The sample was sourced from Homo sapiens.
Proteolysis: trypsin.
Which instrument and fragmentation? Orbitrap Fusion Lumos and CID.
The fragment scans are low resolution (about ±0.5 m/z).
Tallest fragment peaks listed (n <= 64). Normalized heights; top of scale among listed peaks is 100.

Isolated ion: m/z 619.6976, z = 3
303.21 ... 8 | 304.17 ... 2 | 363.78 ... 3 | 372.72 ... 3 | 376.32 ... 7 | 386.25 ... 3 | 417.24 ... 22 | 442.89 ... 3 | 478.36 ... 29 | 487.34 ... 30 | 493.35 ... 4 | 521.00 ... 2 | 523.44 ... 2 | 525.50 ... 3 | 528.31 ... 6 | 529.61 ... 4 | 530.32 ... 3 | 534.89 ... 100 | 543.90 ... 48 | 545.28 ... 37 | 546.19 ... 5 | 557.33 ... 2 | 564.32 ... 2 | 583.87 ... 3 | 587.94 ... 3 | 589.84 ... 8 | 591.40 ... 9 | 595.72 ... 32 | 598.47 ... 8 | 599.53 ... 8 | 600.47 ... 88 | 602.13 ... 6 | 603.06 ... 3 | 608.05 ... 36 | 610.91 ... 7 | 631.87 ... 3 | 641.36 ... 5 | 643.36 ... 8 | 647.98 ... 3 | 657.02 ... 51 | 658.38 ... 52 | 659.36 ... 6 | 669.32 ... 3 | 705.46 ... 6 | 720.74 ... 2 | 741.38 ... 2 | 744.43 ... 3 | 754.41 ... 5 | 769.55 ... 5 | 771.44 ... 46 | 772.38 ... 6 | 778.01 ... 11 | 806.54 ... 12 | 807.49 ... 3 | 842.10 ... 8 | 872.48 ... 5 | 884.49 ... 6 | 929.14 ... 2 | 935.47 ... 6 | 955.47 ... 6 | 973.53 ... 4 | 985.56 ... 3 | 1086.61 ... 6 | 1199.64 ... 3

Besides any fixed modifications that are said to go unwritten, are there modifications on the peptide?
Yes. The peptide carries the following: a TMT 6/10/11-plex tag on the N-terminus.

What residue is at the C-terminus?
Arginine, i.e. R.

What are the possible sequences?
[TMT6plex]-QATLTQTLLIQNGAR
ID confidence: confident, 99%

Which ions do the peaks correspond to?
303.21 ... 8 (y3) | 304.17 ... 2 (unknown) | 363.78 ... 3 (unknown) | 372.72 ... 3 (unknown) | 376.32 ... 7 (unknown) | 386.25 ... 3 (y7^2+) | 417.24 ... 22 (y4) | 442.89 ... 3 (y8^2+) | 478.36 ... 29 (b7-18^2+) | 487.34 ... 30 (b7^2+) | 493.35 ... 4 (y9^2+) | 521.00 ... 2 (unknown) | 523.44 ... 2 (unknown) | 525.50 ... 3 (unknown) | 528.31 ... 6 (y5-17) | 529.61 ... 4 (unknown) | 530.32 ... 3 (b3) | 534.89 ... 100 (b8-18^2+) | 543.90 ... 48 (b8^2+) | 545.28 ... 37 (y5) | 546.19 ... 5 (y5 M+1) | 557.33 ... 2 (y10^2+) | 564.32 ... 2 (unknown) | 583.87 ... 3 (unknown) | 587.94 ... 3 (unknown) | 589.84 ... 8 (unknown) | 591.40 ... 9 (b9-18^2+) | 595.72 ... 32 (unknown) | 598.47 ... 8 (unknown) | 599.53 ... 8 (unknown) | 600.47 ... 88 (b9^2+) | 602.13 ... 6 (unknown) | 603.06 ... 3 (unknown) | 608.05 ... 36 (y11^2+) | 610.91 ... 7 (unknown) | 631.87 ... 3 (unknown) | 641.36 ... 5 (y6-17) | 643.36 ... 8 (b4) | 647.98 ... 3 (unknown) | 657.02 ... 51 (b10^2+) | 658.38 ... 52 (y6) | 659.36 ... 6 (y6 M+1) | 669.32 ... 3 (unknown) | 705.46 ... 6 (unknown) | 720.74 ... 2 (unknown) | 741.38 ... 2 (unknown) | 744.43 ... 3 (b5) | 754.41 ... 5 (unknown) | 769.55 ... 5 (unknown) | 771.44 ... 46 (y7) | 772.38 ... 6 (y7 M+1) | 778.01 ... 11 (b12^2+) | 806.54 ... 12 (b13^2+) | 807.49 ... 3 (unknown) | 842.10 ... 8 (b14^2+) | 872.48 ... 5 (b6) | 884.49 ... 6 (y8) | 929.14 ... 2 (unknown) | 935.47 ... 6 (unknown) | 955.47 ... 6 (unknown) | 973.53 ... 4 (b7) | 985.56 ... 3 (y9) | 1086.61 ... 6 (b8) | 1199.64 ... 3 (b9)

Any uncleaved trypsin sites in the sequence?
None.

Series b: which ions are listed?
b3, b4, b5, b6, b7, b8, b9, b10, b12, b13 and b14.

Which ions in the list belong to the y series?
y3, y4, y5, y6, y7, y8, y9, y10 and y11.

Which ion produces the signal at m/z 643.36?
Ion b4 is the peak at m/z 643.36: the first 4 residues (QATL), charge 1+.